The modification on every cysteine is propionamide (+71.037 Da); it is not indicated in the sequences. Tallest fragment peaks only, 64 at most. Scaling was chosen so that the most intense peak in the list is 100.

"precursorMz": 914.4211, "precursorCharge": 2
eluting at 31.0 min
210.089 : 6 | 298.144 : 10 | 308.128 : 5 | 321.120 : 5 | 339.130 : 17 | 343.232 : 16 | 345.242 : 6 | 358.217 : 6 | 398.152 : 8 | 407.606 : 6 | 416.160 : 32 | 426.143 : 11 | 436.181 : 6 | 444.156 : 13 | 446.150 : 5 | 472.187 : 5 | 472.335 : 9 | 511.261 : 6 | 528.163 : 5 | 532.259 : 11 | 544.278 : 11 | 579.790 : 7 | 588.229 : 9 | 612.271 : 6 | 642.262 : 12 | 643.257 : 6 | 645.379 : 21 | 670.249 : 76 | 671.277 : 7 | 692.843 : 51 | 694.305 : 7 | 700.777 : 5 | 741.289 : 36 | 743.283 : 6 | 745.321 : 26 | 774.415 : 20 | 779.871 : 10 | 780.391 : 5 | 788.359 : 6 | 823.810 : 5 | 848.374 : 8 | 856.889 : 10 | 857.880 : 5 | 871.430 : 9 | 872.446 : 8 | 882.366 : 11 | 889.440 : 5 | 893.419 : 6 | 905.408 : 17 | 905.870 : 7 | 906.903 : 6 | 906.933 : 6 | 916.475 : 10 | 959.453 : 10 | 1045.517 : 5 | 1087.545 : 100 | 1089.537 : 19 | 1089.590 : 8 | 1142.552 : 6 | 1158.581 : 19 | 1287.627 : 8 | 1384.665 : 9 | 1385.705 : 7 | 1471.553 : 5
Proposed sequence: [-18.0106]-EGTCPEAPTDECKPVK (confidence 0.75)
Peak identities: 343.232 is y3 | 416.160 is a4 | 426.143 is b4-H2O | 444.156 is b4 | 472.187 is internal CPEA | 544.278 is y9^2+ | 579.790 is y10^2+ | 645.379 is y5 | 670.249 is b6 | 692.843 is y12^2+ | 741.289 is b7 | 745.321 is internal PTDECK | 774.415 is y6 | 779.871 is y13^2+ | 871.430 is y7-H2O | 889.440 is y7 | 905.408 is precursor-H2O^2+ | 1087.545 is y9 | 1158.581 is y10 | 1287.627 is y11 | 1384.665 is y12

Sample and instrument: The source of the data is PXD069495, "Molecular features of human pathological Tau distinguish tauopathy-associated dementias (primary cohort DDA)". The origin of the sample is Homo sapiens. Recorded for this sample: material: cerebral cortex; clinical group: chronic traumatic encephalopathy; extract: sarkosyl-insoluble fraction. Digestion protease: trypsin. The mass spectrometer used for acquisition was timsTOF Pro.